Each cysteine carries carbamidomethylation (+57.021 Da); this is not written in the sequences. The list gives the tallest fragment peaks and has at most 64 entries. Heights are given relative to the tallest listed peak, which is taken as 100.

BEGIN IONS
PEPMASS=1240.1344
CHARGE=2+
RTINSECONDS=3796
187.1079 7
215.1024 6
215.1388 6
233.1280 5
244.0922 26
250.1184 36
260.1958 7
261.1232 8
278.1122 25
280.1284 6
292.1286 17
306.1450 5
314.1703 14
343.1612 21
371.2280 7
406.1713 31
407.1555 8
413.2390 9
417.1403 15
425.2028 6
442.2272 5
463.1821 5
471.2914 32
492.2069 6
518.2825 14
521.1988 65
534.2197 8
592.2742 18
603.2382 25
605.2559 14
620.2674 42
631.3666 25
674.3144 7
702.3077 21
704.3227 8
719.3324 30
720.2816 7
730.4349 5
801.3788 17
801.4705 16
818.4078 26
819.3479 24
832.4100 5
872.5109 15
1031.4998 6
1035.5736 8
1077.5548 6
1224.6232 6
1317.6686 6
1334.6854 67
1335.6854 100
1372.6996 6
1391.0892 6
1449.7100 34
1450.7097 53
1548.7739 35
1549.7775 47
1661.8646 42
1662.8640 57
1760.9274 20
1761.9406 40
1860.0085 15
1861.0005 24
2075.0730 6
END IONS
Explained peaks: 260.20: y2; 518.28: y4; 631.37: y5; 730.43: y6; 801.47: y7; 872.51: y8; 1035.57: y9; 1334.69: y12; 1449.71: y13; 1548.77: y14; 1661.86: y15; 1760.93: y16; 1860.01: y17; 278.11: b2; 406.17: b3; 521.20: b4; 620.27: b5; 719.33: b6; 818.41: b7; 371.23: y3-H2O; 1317.67: y12-NH3; 603.24: b5-NH3; 702.31: b6-NH3; 801.38: b7-NH3; 1224.62: b11-H2O; 250.12: a2; 592.27: a5; 187.11: int. DV-CO; 215.10: int. DV; 244.09: int. QD; 292.13: int. YQ; 306.15: int. YAA; 314.17: int. DVV; 343.16: int. QDV; 407.16: int. YQD; 413.24: int. DVVV; 442.23: int. QDVV; 463.18: int. PSDY; 534.22: int. PSDYA; 605.26: int. PSDYAA; 1335.69: y12 isotope; 1450.71: y13 isotope; 1549.78: y14 isotope; 1662.86: y15 isotope; 1761.94: y16 isotope; 1861.00: y17 isotope
Peptide call: NYQDVVVIVDPSDYAAVLEELK (prob. 99%)
Chemical formula: C112H175N25O38 | Explained intensity: 87% | Bond coverage: 16 of 21 | Protein's organism: Acetivibrio thermocellus

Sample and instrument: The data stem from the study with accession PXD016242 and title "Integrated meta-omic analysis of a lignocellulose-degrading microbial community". Proteolytic enzyme: trypsin. Spectra from Q Exactive, fragmentation method HCD.